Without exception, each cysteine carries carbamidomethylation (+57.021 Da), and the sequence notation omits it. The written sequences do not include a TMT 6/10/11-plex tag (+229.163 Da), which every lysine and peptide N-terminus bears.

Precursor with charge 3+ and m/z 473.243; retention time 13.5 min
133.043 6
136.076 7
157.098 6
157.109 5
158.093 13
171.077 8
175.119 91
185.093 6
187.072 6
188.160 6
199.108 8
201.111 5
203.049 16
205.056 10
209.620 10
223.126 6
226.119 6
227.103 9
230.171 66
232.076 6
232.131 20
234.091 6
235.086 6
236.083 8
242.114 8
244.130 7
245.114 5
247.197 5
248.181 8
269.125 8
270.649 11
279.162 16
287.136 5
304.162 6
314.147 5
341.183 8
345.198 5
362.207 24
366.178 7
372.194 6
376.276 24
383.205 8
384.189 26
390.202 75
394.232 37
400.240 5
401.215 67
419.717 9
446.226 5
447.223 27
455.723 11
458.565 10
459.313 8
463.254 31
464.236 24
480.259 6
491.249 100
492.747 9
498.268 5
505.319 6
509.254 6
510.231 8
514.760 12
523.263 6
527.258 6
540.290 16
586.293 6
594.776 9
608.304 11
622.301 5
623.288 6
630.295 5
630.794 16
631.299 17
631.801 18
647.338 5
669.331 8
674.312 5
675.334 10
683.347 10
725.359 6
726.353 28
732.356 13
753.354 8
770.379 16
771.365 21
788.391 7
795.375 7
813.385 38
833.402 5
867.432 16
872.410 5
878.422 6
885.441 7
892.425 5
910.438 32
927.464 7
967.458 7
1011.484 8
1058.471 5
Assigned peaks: y1 175.119, y2 304.162, y3 401.215, y3++ 201.111, y4++ 279.162, y6++ 372.194, y8 927.464, y8++ 464.236, y9++ 514.760, b1 390.202, b2 491.249, b4 675.334, b5 732.356, b7++ 509.254, b9++ 622.301, y1-H2O 157.109, y1-NH3 158.093, y2-NH3 287.136, y3-H2O 383.205, y3-NH3 384.189, y4-NH3 540.290, y4-NH3++ 270.649, y5-NH3 669.331, y6-NH3 726.353, y7-NH3 813.385, y8-NH3 910.438, y8-NH3++ 455.723, y9-NH3 1011.484, a1 362.207, a2 463.254, a4 647.338, int(PS-CO) 157.098, int(PS) 185.093, int(GE) 187.072, int(TP) 199.108, int(PE) 227.103, int(PSG) 242.114, int(PSGER) 527.258, immonium C(cam) 133.043, cleaved tag 230.171
Sequence: CTPSGERPER - 99%
Modified residues: only the fixed ones | Formula: C54[13C]4H97N18[15N]O20S | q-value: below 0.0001 | Precursor neutral mass: 1416.707 Da

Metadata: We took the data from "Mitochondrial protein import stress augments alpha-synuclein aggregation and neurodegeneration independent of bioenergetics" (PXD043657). The sample is from Mus musculus. The sample: material: spinal cord, Triton X-100 insoluble fraction; extract: 0.5% Triton X-100 insoluble fraction. The protease used was trypsin. MS instrument: Orbitrap Fusion Lumos.